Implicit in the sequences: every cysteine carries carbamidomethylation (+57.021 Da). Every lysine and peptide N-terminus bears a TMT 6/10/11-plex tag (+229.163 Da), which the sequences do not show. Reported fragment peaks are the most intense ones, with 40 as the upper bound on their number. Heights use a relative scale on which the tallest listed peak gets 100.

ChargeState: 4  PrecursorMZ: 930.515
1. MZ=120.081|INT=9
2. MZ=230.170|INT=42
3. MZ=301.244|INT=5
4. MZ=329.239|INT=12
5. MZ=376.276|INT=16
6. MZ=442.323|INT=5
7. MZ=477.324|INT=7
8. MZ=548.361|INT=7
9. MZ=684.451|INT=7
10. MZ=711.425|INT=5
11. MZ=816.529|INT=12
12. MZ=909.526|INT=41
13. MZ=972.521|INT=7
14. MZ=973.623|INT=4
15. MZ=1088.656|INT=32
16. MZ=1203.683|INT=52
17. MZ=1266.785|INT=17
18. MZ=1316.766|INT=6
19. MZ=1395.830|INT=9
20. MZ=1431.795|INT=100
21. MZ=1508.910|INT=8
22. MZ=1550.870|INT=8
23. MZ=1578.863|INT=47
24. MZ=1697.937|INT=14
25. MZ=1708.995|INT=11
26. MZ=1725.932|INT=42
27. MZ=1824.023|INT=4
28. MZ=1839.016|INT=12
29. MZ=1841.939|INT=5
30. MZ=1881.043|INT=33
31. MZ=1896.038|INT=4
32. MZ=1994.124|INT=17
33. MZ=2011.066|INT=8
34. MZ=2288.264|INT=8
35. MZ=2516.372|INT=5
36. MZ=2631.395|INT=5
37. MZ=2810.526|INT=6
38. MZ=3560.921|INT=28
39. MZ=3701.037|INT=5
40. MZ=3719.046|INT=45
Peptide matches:
  VMKGVDDLDFFIGDEAIEKPTYATK (high, 99%)
Molecular formula: C159[13C]16H276N32[15N]4O49S
Monoisotopic mass: 3718.0351 Da
Explained intensity: 90%
Backbone bonds with an ion: 19 of 24
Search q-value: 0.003
Protein match: Actin-related protein 3 (ACTR3, P61158)
Stretches of unproven order: M2-V5, E15-A16, P20-T21
Peaks accounted for: 1431.795 (b9); 1203.683 (b7); 1578.863 (b10); 3719.046 (precursor); 1725.932 (b11); 230.170 (cleaved tag); 909.526 (y6); 1881.043 (y13); 1088.656 (b6); 1266.785 (y7); 1994.124 (y14); 376.276 (y1); 1697.937 (a11); 1839.016 (b12); 329.239 (b1); 1708.995 (y11); 120.081 (F immonium); 1395.830 (y8); 2011.066 (b14); 2288.264 (y16); 1508.910 (y9); 1550.870 (a10); 548.361 (y3); 477.324 (y2); 1316.766 (b8); 2810.526 (b19); 711.425 (y4); 301.244 (a1); 2631.395 (y19); 2516.372 (y18); 1896.038 (b13); 1824.023 (y12); 973.623 (b5)

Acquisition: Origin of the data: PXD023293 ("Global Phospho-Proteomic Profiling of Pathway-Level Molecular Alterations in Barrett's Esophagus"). The sample was prepared from Homo sapiens. Conditions of this sample: material: esophageal biopsy; multiplexed: Barrett's esophagus, paired adjacent normal and non-Barrett's control biopsies. The digest was prepared with trypsin. Acquired on Q Exactive HF-X. Fragments with a clear isotope pattern were recalculated as singly charged ions.